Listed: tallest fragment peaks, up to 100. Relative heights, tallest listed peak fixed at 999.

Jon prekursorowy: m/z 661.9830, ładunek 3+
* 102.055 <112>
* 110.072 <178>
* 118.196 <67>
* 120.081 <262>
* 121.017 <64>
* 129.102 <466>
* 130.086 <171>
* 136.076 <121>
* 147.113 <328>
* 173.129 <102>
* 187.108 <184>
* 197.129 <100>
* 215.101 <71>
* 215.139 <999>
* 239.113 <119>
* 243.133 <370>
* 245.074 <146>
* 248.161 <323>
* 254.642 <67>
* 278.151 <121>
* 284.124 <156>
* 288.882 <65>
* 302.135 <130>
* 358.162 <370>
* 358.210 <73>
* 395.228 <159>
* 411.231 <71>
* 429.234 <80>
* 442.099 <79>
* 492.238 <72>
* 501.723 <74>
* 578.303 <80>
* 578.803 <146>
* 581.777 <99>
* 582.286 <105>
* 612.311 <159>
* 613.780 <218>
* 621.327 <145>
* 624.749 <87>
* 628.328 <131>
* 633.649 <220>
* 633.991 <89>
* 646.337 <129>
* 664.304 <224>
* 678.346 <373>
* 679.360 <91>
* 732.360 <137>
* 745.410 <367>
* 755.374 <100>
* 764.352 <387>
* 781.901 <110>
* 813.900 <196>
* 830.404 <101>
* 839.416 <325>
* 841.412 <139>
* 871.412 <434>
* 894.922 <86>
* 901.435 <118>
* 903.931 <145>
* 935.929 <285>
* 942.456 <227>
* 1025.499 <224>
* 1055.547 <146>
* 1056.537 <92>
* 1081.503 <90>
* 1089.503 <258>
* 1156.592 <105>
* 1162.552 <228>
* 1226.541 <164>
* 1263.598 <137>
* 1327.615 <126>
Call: LEDVSITHM[+31.9898]TFGPEFTK
Probability correct: 0.85
Runners-up: something else, 0.15
Elemental formula: C88H134N20O30S | Theoretical neutral mass: 1982.9295 Da | Mass error: -1.2 ppm | From protein: Prohibitin-1 (PHB1, P40961) | Order taken from the database: S5-I6, M9-F11, P13-E14
Fragment ions:
- imm(E), 102.055
- imm(H), 110.072
- imm(F), 120.081
- y1-H2O, 129.102
- y1-NH3, 130.086
- y1, 147.113
- internal-VS, 187.108
- internal-DV, 215.101
- a2, 215.139
- internal-TH, 239.113
- b2, 243.133
- y2, 248.161
- internal-GPE, 284.124
- internal-DVS, 302.135
- b3, 358.162
- y3, 395.228
- y10 2+, 613.780
- y5, 621.327
- y11 2+, 664.304
- y6, 678.346
- y13 2+, 764.352
- y14 2+, 813.900
- y15 2+, 871.412
- y16 2+, 935.929
- y9, 1089.503
- y10, 1226.541
- y11, 1327.615

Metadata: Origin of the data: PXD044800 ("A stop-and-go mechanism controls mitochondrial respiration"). The biological source of the sample is Saccharomyces cerevisiae. Recorded for this sample: material: mitochondria. The digestion used trypsin. Instrument for these spectra: Orbitrap Exploris 480.